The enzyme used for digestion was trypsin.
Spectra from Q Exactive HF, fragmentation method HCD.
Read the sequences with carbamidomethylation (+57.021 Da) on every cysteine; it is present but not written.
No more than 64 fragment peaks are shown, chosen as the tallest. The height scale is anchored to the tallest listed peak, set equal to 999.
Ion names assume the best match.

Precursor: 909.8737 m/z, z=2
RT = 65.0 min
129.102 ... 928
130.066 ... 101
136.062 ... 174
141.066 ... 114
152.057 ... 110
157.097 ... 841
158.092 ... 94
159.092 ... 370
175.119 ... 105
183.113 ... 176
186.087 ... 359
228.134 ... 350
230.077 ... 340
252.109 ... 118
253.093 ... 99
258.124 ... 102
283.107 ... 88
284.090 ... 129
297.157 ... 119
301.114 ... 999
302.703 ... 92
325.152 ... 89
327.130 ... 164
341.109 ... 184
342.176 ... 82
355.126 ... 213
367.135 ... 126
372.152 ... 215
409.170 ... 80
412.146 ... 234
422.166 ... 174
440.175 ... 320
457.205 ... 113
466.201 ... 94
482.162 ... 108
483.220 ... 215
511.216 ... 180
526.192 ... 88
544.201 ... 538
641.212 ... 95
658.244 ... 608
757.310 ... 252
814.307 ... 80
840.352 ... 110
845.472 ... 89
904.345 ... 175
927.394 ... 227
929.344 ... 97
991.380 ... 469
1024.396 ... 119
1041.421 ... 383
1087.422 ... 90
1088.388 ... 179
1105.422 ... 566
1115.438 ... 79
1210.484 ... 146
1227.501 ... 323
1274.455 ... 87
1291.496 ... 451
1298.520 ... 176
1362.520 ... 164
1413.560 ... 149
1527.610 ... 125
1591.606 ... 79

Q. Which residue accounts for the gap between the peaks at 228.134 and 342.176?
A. That is a gap of 114.042, so it matches asparagine (N) (residue mass 114.043).

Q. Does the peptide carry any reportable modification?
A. Yes, namely oxidation on M10.

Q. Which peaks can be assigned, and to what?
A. 301.11 [internal-AND] | 129.10 [a2] | 157.10 [b2] | 658.24 [y6] | 1105.42 [y10] | 544.20 [y5] | 991.38 [y9] | 1291.50 [y11] | 1041.42 [y10-CH4SO] | 159.09 [W immonium] | 186.09 [internal-AN] | 228.13 [b3] | 230.08 [internal-ND] | 1227.50 [y11-CH4SO] | 440.18 [b5-NH3] | 757.31 [y7] | 372.15 [internal-ANDA] | 511.22 [b6-NH3] | 1088.39 [y10-NH3] | 904.35 [y8] | 1362.52 [y12] | 1413.56 [y13-CH4SO] | 367.14 [internal-NHD] | 1527.61 [b14] | 252.11 [internal-NH] | 457.21 [b5] | 840.35 [y8-CH4SO] | 482.16 [internal-NHDD] | 258.12 [internal-AW] | 253.09 [internal-HD] | 641.21 [y6-NH3] | 466.20 [internal-VNHD] | 158.09 [internal-AN-CO] | 1087.42 [y10-H2O] | 325.15 [b4-NH3] | 526.19 [y5-H2O] | 1274.46 [y11-NH3] | 342.18 [b4] | 1591.61 [y14]

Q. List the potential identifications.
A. GVANDAWNSM[Oxidation]VNHDDSA
Est. probability: 99%

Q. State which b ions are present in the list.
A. b2, b3, b4, b5 and b14.

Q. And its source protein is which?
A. Putative cuticle collagen 80 (col-80, Q09456, Caenorhabditis elegans), residues 47 to 63.

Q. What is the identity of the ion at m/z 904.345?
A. m/z 904.345 = y8; the last 8 residues (MVNHDDSA), charge 1+.

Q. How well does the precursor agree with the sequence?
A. Taking 909.8710 as the calculated m/z, the error equals +2.9 ppm.